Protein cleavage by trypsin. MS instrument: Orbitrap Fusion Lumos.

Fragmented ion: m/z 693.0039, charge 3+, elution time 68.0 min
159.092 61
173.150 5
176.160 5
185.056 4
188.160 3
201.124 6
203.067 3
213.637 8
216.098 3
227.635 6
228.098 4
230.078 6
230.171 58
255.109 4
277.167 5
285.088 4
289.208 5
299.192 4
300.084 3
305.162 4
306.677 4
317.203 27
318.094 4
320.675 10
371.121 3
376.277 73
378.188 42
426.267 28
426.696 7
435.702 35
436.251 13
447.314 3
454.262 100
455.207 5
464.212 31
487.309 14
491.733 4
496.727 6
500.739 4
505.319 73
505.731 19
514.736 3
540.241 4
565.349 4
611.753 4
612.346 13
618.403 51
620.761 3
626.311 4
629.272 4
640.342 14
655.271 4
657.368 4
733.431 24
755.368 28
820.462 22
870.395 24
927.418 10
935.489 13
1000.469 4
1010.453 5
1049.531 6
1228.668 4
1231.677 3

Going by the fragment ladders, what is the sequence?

The 3+ precursor at m/z 693.0039 corresponds to a neutral mass of 2075.990 Da.

Starting from water plus a proton (19.018), the y series reads from the C-terminus:
y1 376.277: +357.259 = K(+229.16)
y2 505.319: +129.042 = E
y3 618.403: +113.084 = L/I
y4 733.431: +115.028 = D
y5 820.462: +87.031 = S
y6 935.489: +115.027 = D
y7 1049.531: +114.042 = N
Step from the final y ion to the whole peptide (MH+): 1027.47 = residues not identified by this step

b fragments, read from the N-terminus, starting with one proton (1.007):
b1 317.203: +316.196 = S with the terminal +229.16
b2 454.262: +137.059 = H
b3 640.342: +186.080 = W
b4 755.368: +115.026 = D
b5 870.395: +115.027 = D
b6 927.418: +57.023 = G

Joining the ladders at b 927.418 and y 1049.531: 101.06 = T

The sequence assigned to this spectrum is (tmt)-SHWDDGTNDSDLEK(tmt), and its computed mass is 2075.980 Da. The steps do not tell L from I, so the letters chosen there are not shown by the ladders.

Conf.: confident, 99%
Peak assignments:
y1 376.28
y2 505.32
y3 618.40
y4 733.43
y5 820.46
y6 935.49
y7 1049.53
b1 317.20
b2 454.26
b2²⁺ 227.64
b3 640.34
b3²⁺ 320.68
b4 755.37
b4²⁺ 378.19
b5 870.40
b5²⁺ 435.70
b6 927.42
b6²⁺ 464.21
b7²⁺ 514.74
b9²⁺ 629.27
y2-H2O 487.31
b2-H2O 436.25
b5-H2O²⁺ 426.70
b6-H2O²⁺ 455.21
b7-H2O 1010.45
b7-H2O²⁺ 505.73
b9-NH3²⁺ 620.76
a1 289.21
a2 426.27
a3 612.35
internal-DS-H2O 185.06
internal-DS 203.07
internal-TN 216.10
internal-ND 230.08
internal-DSD-H2O 300.08
internal-DSD 318.09
Imm-W 159.09
intact tag 230.17